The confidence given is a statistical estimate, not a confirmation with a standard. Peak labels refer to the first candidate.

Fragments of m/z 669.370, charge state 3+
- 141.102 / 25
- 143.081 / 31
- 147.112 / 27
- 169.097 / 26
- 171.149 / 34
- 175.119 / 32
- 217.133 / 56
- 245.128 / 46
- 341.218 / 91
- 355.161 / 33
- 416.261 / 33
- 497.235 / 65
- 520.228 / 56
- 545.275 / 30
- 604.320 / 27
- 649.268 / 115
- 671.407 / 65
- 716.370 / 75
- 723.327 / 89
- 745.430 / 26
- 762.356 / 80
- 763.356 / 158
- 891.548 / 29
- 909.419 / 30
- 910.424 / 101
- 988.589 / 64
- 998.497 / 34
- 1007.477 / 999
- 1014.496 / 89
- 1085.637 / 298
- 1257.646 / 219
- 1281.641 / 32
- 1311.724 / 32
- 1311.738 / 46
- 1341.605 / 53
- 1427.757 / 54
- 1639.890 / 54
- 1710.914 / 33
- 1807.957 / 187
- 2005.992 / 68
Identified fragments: 147.112 y1; 341.218 y3; 988.589 y9; 1085.637 y10; 1311.724 y12; 1639.890 y16; 1710.914 y17; 1807.957 y18; 171.149 a2; 355.161 internal-PAGE; 497.235 internal-PAGEAA
Ranked matches:
1. VVPAGEAAPEPPPKVPEPPK	0.90
Matched intensity: 25%
Backbone bonds with an ion: 8 of 19
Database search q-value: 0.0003
Protein's organism: Homo sapiens
Observed mass: 2005.088 Da
Order not fixed by the main ion series: G5-A8, P9-E10, P12-E17

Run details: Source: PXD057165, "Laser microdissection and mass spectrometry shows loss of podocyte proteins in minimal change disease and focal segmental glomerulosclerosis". The sample analysed here came from Homo sapiens. Sample conditions: material: kidney glomeruli (laser-microdissected, FFPE biopsy); clinical group: membranous nephropathy. Enzymatic digestion was performed using trypsin. Note that the instrument was Q Exactive.